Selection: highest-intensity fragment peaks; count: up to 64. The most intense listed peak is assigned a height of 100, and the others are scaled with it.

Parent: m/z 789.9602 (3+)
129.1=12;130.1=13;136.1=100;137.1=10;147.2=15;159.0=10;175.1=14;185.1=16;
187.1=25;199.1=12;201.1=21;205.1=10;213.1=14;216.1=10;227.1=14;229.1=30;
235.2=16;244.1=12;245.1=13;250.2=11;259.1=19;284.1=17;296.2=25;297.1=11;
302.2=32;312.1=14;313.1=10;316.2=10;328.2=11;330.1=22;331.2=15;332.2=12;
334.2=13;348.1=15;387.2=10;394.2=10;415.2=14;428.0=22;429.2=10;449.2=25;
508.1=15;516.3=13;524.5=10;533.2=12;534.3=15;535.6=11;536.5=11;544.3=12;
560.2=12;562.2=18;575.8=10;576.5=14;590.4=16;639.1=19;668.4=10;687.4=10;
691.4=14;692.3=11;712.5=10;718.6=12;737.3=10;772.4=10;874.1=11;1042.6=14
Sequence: S(+79.97)PELQEDDPHSFAFGSDDS(+79.97)K
Est. probability: 0.80
Alternatives: S(+79.97)PELQEDDPHSFAFGS(+79.97)DDSK [0.10]
These differ only in where the modification sits.
Observed mass: 2366.859 Da
Peak annotations, assuming the first:
  147.2 y1
  544.3 y4
  394.2 b3
  129.1 y1-H2O
  130.1 y1-NH3
  216.1 y2-H3PO4
  533.2 y5-H3PO4
  737.3 y7-H3PO4
  296.2 b3-H3PO4 or y2-H2O
  590.4 y11-H3PO4 2+ or y6-H3PO4
  639.1 y12-H3PO4 2+ or y11 2+

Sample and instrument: Derived from Mus musculus. Which instrument? Orbitrap Fusion Lumos. Fragment m/z values are accurate only to about 0.5.